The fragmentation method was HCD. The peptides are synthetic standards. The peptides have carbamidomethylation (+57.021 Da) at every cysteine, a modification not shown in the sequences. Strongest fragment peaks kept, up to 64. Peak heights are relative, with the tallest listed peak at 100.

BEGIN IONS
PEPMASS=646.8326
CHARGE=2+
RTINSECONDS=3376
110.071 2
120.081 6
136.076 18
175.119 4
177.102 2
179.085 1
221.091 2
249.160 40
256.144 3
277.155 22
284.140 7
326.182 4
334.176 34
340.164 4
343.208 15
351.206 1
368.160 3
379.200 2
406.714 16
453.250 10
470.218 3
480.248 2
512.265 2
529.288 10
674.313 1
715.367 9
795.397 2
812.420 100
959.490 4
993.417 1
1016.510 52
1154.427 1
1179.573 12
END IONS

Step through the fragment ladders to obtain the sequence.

The precursor appears at m/z 646.8326 with charge 2+; its neutral mass is 1291.651 Da.

y ions read from the C-terminal end; the starting point is water plus a proton (19.018):
y1 175.119: +156.101 = R
y3 343.208: +168.089 = tentatively A + P, order unknown
y4 529.288: +186.080 = W
y5 715.367: +186.079 = W
y6 812.420: +97.053 = P
y7 959.490: +147.070 = F
y8 1016.510: +57.020 = G
y9 1179.573: +163.063 = Y
The whole peptide (MH+) lies 113.08 above the last y ion, matching L/I

b ions, from the N-terminus, starting at a proton (1.007):
b2 277.155: +276.148 = tentatively L/I + Y, order unknown
b3 334.176: +57.021 = G

Partial sequence: LYGFPWW{168.089}R. I and L are not distinguished.

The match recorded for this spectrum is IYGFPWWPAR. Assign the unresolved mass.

168.089 Da is PA, whose residues add up to 168.090.
Calculated mass 1291.650 Da; observed 1291.651 Da.

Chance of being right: 99%
Identified fragments:
ion	m/z
y6	812.42
y8	1016.51
a2	249.16
b3	334.18
b2	277.16
imm(Y)	136.08
y6^2	406.71
y3	343.21
y9	1179.57
y4	529.29
y5	715.37
int(PW)	284.14
imm(F)	120.08
y7	959.49
y3-NH3	326.18
y1	175.12
int(PWW)	470.22
int(PW-CO)	256.14
int(YGF)	368.16
int(YG)	221.09
y6-NH3	795.40
y7^2	480.25
y4-NH3	512.27